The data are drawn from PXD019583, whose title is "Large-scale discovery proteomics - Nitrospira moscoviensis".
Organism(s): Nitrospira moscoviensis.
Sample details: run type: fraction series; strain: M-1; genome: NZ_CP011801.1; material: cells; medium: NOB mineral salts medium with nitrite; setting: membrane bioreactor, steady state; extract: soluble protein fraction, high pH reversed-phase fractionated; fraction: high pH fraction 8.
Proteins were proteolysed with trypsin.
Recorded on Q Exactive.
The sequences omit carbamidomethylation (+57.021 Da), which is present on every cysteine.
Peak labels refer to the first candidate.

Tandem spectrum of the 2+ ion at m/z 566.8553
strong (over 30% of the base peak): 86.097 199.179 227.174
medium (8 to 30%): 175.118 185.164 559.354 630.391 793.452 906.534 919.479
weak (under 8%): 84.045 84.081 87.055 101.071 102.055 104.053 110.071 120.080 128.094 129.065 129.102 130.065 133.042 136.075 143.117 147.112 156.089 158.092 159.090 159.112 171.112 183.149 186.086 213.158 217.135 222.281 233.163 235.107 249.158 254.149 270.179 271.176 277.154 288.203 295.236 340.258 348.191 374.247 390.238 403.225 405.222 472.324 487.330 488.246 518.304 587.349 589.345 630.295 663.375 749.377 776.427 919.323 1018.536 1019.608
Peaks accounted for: imm L/I at 86.10; int AG-CO at 101.07; int AG at 129.07; imm Y at 136.08; y1-NH3 at 158.09; y1 at 175.12; a2 at 199.18; b2 at 227.17; int YA at 235.11; int IY-CO at 249.16; y2-NH3 at 271.18; int IY at 277.15; y2 at 288.20; b3 at 340.26; int IYA at 348.19; int LIY at 390.24; y5 at 559.35; y6 at 630.39; y7-NH3 at 776.43; y7 at 793.45; y8 at 906.53
Call: LLIYAGTLIR
ID confidence: very high
Could also be: nothing close
Calculated monoisotopic mass: 1131.7016 Da; Mass error: -4.9 ppm; Matched intensity: 69%; Bond coverage: 6 of 9; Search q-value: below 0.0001; Protein: Protein CbbQ (cbbQ, A0A0K2GIM7); Location: 228-237